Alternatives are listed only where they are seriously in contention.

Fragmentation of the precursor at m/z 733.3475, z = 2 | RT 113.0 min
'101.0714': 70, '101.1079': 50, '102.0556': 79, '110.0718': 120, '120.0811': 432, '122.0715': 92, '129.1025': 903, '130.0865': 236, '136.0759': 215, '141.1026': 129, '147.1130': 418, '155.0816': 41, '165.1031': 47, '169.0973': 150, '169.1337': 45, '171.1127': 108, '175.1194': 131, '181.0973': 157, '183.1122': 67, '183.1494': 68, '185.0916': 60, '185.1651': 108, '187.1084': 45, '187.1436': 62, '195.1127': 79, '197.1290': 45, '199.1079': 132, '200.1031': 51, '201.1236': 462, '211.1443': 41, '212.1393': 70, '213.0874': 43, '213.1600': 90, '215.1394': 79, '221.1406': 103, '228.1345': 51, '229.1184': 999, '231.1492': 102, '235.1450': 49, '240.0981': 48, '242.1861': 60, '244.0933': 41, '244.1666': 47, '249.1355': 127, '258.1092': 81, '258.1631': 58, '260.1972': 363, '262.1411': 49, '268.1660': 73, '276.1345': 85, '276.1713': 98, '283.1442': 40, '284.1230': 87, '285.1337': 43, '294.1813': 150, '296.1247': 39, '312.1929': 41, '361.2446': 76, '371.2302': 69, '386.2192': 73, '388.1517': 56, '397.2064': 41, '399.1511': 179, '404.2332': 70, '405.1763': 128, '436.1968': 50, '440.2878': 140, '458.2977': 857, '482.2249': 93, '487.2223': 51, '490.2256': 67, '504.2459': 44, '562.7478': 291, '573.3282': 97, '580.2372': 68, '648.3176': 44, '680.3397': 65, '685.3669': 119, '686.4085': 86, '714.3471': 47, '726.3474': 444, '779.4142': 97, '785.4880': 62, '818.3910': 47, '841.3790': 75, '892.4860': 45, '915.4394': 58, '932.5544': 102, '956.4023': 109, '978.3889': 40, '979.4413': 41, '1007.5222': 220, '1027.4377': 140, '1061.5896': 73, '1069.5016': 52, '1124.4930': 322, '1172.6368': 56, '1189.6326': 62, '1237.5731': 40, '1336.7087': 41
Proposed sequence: VELPADDPFGYDK (99%)
Calculated mass: 1464.6773 Da; Protein: Metal transporter cnnm-1 (cnnm-1, A3QM97); Species: Caenorhabditis elegans; Residues whose order the peaks leave open: V1-E2, P8-F9, G10-Y11
What each peak is: 101.1079 [Imm-K]; 102.0556 [Imm-E]; 120.0811 [Imm-F]; 129.1025 [y1-H2O]; 130.0865 [y1-NH3]; 136.0759 [Imm-Y]; 147.1130 [y1]; 201.1236 [a2]; 229.1184 [b2]; 262.1411 [y2]; 284.1230 [internal PAD]; 397.2064 [internal LPAD]; 399.1511 [internal PADD]; 482.2249 [y4]; 562.7478 [y10²⁺]; 580.2372 [internal PFGYD]; 726.3474 [y6]; 841.3790 [y7]; 956.4023 [y8]; 1027.4377 [y9]; 1124.4930 [y10]; 1237.5731 [y11]
Probably mixed in: KFQEFVLDPTLK, 2+, precursor 732.91. Ions: 260.1972 [y2]; 276.1713 [b2]; 361.2446 [y3]; 458.2977 [y4]; 573.3282 [y5]; 680.3397 [b5]; 686.4085 [y6]; 779.4142 [b6]; 1007.5222 [b8]; 1061.5896 [y9]; 1336.7087 [y11]

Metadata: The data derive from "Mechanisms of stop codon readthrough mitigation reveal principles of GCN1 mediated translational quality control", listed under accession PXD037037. The study's record names Caenorhabditis elegans and Homo sapiens. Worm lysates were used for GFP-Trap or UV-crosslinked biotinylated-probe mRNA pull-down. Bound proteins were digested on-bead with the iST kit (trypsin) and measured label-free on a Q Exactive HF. The sample was digested using trypsin. Measured on Q Exactive HF (HCD).